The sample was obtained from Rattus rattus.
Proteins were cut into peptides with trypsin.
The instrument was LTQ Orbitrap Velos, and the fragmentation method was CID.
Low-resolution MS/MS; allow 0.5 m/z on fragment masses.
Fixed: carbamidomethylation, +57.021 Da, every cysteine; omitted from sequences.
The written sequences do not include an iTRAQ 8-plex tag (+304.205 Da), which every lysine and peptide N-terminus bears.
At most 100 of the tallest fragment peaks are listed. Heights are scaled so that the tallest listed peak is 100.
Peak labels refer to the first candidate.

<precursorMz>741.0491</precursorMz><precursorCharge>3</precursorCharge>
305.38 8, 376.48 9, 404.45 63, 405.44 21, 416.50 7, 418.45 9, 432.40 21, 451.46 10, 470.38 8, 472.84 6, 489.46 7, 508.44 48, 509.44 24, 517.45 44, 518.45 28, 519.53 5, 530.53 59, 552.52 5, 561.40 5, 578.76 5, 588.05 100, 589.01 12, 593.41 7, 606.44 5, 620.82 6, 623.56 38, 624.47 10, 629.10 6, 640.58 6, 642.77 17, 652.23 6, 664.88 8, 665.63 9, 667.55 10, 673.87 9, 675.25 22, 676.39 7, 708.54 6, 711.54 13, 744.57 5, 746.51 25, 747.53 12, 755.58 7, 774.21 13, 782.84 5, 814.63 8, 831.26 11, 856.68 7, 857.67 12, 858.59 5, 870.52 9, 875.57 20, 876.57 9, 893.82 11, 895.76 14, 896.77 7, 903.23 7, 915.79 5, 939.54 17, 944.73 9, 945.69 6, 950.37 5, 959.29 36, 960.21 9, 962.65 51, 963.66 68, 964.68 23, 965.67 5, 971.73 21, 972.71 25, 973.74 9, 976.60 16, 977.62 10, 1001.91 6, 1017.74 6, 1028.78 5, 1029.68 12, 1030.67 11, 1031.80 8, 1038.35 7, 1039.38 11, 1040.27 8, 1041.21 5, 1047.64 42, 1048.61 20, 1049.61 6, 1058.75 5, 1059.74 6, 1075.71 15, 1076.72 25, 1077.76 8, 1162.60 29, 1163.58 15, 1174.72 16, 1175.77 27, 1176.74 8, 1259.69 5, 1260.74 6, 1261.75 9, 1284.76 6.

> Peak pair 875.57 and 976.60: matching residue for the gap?
With a residue mass of 101.05, threonine (T) matches the gap of 101.03.

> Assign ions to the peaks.
y4+ 432.40, y5+ +E 561.40, y7+ +AN 746.51, y8+ +E 875.57, y9+ +T 976.60, y10+ +A 1047.64, y11+ +D 1162.60, b1+ +L 418.45, b4++ +QRE 416.50, b5+ +L 944.73, b6+ +D 1059.74, b6++ 530.53, b7+ +D 1174.72, b7++ 588.05, b8++ +A 623.56, b9++ +T 673.87, b11++ +EA 774.21, b12++ +N 831.26, b13++ +E 895.76, y12-H2O+ 1259.69, b4-NH3+ 814.63, b15-H2O++ 971.73, y7+ iso1 747.53, y8+ iso1 876.57, b5+ iso1 945.69, y9+ iso1 977.62, y10+ iso1 1048.61, y11+ iso1 1163.58

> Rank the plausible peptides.
- LQRELDDATEANEGLSR - high, 99%

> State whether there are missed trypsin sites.
The missed-cleavage count is 1, with no cut after R3.

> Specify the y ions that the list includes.
y4, y5, y7, y8, y9, y10 and y11.

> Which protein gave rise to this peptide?
Myosin-10 (Myh10, Q9JLT0, Rattus norvegicus), residues 1903 to 1919; it is shared, with other genes numbering 1.

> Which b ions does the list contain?
b1, b4, b5, b6, b7, b8, b9, b11, b12 and b13.